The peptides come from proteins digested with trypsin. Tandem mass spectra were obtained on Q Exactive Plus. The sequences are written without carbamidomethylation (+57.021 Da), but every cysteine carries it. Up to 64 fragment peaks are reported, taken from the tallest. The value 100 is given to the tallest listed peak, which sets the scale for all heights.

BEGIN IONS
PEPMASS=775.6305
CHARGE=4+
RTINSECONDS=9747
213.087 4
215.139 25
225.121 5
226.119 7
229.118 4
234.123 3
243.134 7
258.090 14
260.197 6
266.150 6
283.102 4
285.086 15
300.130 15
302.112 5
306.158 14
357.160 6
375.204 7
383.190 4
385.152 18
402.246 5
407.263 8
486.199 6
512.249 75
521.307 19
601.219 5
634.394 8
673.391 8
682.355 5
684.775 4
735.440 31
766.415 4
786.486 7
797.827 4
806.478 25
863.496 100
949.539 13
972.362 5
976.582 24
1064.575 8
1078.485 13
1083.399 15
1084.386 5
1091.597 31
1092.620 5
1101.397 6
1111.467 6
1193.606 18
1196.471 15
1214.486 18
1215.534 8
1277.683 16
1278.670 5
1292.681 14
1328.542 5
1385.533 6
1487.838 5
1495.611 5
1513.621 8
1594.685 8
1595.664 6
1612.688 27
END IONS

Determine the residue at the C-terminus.
Lysine, i.e. K.

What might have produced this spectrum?
ELCSACHNELNGQVPLWDLGATLNFLK (prob. 99%)

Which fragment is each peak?
215.139 [a(2)], 225.121 [b(2)-H2O], 229.118 [int(DL)], 243.134 [b(2)], 260.197 [y(2)], 300.130 [int(NGQ)], 302.112 [int(WD)], 375.204 [int(LNF)], 385.152 [b(3)-H2O], 407.263 [y(3)], 512.249 [int(PLWD)], 521.307 [y(4)], 634.394 [y(5)], 682.355 [int(PLWDLG)], 684.775 [b(12)-NH3++], 735.440 [y(6)], 797.827 [b(14)-H2O++], 806.478 [y(7)], 863.496 [y(8)], 972.362 [b(8)], 976.582 [y(9)], 1064.575 [y(19)++], 1083.399 [b(9)-H2O], 1084.386 [b(9)-NH3], 1091.597 [y(10)], 1101.397 [b(9)], 1196.471 [b(10)-H2O], 1214.486 [b(10)], 1277.683 [y(11)], 1328.542 [b(11)], 1385.533 [b(12)], 1487.838 [y(13)], 1495.611 [b(13)-H2O], 1513.621 [b(13)], 1594.685 [b(14)-H2O], 1595.664 [b(14)-NH3], 1612.688 [b(14)]

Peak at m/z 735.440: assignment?
m/z 735.440: y(6), the last 6 residues (TLNFLK), charge 1+.